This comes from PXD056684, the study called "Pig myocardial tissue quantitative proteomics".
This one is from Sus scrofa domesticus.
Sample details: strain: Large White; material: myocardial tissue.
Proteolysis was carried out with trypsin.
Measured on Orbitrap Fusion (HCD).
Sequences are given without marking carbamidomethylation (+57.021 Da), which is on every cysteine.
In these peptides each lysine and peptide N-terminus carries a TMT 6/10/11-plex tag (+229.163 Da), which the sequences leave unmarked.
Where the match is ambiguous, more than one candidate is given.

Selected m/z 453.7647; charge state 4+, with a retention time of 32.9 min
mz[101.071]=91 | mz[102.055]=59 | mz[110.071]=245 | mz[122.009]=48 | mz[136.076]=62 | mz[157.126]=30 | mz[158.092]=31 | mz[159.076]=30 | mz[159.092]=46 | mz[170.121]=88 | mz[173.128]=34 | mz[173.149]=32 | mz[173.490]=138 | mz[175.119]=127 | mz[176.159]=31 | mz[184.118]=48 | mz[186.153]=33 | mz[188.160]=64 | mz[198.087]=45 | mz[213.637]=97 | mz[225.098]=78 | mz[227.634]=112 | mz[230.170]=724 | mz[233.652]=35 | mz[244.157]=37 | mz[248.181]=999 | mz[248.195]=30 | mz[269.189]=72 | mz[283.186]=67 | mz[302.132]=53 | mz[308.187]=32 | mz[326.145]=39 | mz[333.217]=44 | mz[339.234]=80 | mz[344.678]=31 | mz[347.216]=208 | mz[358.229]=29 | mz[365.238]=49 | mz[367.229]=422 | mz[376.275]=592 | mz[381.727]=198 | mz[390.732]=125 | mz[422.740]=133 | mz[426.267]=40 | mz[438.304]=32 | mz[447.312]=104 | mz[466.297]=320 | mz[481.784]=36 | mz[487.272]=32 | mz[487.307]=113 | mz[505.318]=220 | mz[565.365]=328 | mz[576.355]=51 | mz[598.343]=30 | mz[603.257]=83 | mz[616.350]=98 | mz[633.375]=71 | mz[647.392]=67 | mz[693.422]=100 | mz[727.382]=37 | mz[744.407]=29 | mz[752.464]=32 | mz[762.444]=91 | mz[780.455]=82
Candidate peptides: {"HVVQSISAQQEK": "99%"}
Monoisotopic mass: 1811.0307 Da
Matched intensity: 60%
Bond coverage: 8 of 11
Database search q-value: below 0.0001
Labelled peaks:
mz[101.071]=91 (imm. Q) | mz[102.055]=59 (imm. E) | mz[110.071]=245 (imm. H) | mz[122.009]=48 (none) | mz[136.076]=62 (none) | mz[157.126]=30 (none) | mz[158.092]=31 (none) | mz[159.076]=30 (internal SA) | mz[159.092]=46 (none) | mz[170.121]=88 (none) | mz[173.128]=34 (none) | mz[173.149]=32 (none) | mz[173.490]=138 (none) | mz[175.119]=127 (none) | mz[176.159]=31 (none) | mz[184.118]=48 (b1++) | mz[186.153]=33 (none) | mz[188.160]=64 (none) | mz[198.087]=45 (none) | mz[213.637]=97 (none) | mz[225.098]=78 (none) | mz[227.634]=112 (none) | mz[230.170]=724 (intact tag) | mz[233.652]=35 (b2++) | mz[244.157]=37 (y2-H2O++) | mz[248.181]=999 (none) | mz[248.195]=30 (none) | mz[269.189]=72 (none) | mz[283.186]=67 (b3++) | mz[302.132]=53 (none) | mz[308.187]=32 (y3-H2O++) | mz[326.145]=39 (none) | mz[333.217]=44 (none) | mz[339.234]=80 (a1+) | mz[344.678]=31 (none) | mz[347.216]=208 (b4++) | mz[358.229]=29 (none) | mz[365.238]=49 (none) | mz[367.229]=422 (b1+) | mz[376.275]=592 (y1+) | mz[381.727]=198 (b5-H2O++) | mz[390.732]=125 (b5++) | mz[422.740]=133 (none) | mz[426.267]=40 (none) | mz[438.304]=32 (a2+) | mz[447.312]=104 (none) | mz[466.297]=320 (b2+) | mz[481.784]=36 (b7-H2O++) | mz[487.272]=32 (none) | mz[487.307]=113 (y2-H2O+) | mz[505.318]=220 (y2+) | mz[565.365]=328 (b3+) | mz[576.355]=51 (none) | mz[598.343]=30 (none) | mz[603.257]=83 (none) | mz[616.350]=98 (y3-NH3+) | mz[633.375]=71 (y3+) | mz[647.392]=67 (none) | mz[693.422]=100 (b4+) | mz[727.382]=37 (none) | mz[744.407]=29 (y4-NH3+) | mz[752.464]=32 (a5+) | mz[762.444]=91 (b5-H2O+) | mz[780.455]=82 (b5+)